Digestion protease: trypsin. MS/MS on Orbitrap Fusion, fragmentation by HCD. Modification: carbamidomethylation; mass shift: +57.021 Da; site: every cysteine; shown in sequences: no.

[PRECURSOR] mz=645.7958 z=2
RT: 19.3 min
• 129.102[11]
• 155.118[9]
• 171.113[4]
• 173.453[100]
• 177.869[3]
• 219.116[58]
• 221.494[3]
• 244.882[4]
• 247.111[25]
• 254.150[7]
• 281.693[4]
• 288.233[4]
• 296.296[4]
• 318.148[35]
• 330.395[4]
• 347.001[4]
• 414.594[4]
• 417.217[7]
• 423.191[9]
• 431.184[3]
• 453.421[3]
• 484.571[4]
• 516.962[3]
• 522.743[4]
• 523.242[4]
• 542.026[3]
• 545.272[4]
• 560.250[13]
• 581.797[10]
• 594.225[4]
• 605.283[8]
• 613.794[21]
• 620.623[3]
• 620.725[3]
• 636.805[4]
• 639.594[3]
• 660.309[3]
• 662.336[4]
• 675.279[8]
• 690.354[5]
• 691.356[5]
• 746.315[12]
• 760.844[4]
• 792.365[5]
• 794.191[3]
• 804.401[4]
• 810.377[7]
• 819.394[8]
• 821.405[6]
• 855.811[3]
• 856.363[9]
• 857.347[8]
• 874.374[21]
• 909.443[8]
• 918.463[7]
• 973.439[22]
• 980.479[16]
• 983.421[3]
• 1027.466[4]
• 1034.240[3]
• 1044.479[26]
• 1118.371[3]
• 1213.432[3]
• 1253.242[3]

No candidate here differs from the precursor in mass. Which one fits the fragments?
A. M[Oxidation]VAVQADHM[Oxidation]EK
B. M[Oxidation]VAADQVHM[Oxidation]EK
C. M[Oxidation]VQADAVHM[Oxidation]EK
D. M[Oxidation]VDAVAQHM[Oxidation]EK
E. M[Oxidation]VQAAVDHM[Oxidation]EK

A (M[Oxidation]VAVQADHM[Oxidation]EK). Totals of matched b and y ions: 12 for A, 7 for B, 5 for C, 5 for D and 6 for E.

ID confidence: 99%
Ion assignments: y3 423.191 | y4 560.250 | y5 675.279 | y6 746.315 | y7 874.374 | y8 973.439 | y9 1044.479 | y9++ 522.743 | b2 247.111 | b3 318.148 | b4 417.217 | b5 545.272 | y1-H2O 129.102 | y7-CH4SO 810.377 | y7-H2O 856.363 | y7-NH3 857.347 | y8-CH4SO 909.443 | y9-CH4SO 980.479 | b3-CH4SO 254.150 | b8-CH4SO 804.401 | a2 219.116 | precursor-CH4SO++ 613.794 | int(VA) 171.113 | y9++ M+1 523.242